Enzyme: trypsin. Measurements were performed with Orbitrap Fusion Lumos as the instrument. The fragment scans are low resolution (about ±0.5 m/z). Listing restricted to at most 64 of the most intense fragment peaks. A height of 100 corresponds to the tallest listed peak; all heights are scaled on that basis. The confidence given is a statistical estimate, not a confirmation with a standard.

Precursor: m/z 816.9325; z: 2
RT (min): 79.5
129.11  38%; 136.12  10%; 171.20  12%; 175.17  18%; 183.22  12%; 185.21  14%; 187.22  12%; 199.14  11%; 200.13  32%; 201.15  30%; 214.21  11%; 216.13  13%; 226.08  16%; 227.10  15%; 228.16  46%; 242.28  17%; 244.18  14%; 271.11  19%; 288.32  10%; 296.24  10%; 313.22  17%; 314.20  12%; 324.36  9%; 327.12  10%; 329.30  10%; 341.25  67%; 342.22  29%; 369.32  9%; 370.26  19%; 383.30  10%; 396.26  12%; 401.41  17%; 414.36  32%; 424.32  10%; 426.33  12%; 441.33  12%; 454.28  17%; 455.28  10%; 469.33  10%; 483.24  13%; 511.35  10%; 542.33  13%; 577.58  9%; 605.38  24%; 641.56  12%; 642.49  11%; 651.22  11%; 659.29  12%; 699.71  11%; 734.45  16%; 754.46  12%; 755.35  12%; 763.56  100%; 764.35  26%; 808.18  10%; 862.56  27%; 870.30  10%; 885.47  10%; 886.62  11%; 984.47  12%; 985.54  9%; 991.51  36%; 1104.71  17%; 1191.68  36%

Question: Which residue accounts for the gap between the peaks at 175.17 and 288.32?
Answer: The step is 113.15; leucine or isoleucine (L/I) has residue mass 113.08 and matches it.

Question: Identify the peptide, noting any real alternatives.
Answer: EALQSLEQEGFLIR (prob. 0.99)

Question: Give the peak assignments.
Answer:
y8: 991.51
y10: 1191.68
a4: 414.36
b2: 201.15
y7: 862.56
y5: 605.38
y1: 175.17
y3: 401.41
y9: 1104.71
y6: 734.45
b2-H2O: 183.22
b3: 314.20
b7-NH3: 754.46
b5-H2O: 511.35
y2: 288.32
b3-H2O: 296.24
y3-H2O: 383.30
b4-H2O: 424.32
prec-H2O++: 808.18

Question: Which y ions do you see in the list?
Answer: y1, y2, y3, y5, y6, y7, y8, y9 and y10.

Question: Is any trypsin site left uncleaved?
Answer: Missed cleavages: none.

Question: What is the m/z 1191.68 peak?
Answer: Identity of m/z 1191.68: y10 - the last 10 residues (SLEQEGFLIR), charge 1+.

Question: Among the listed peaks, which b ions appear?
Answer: b2 and b3.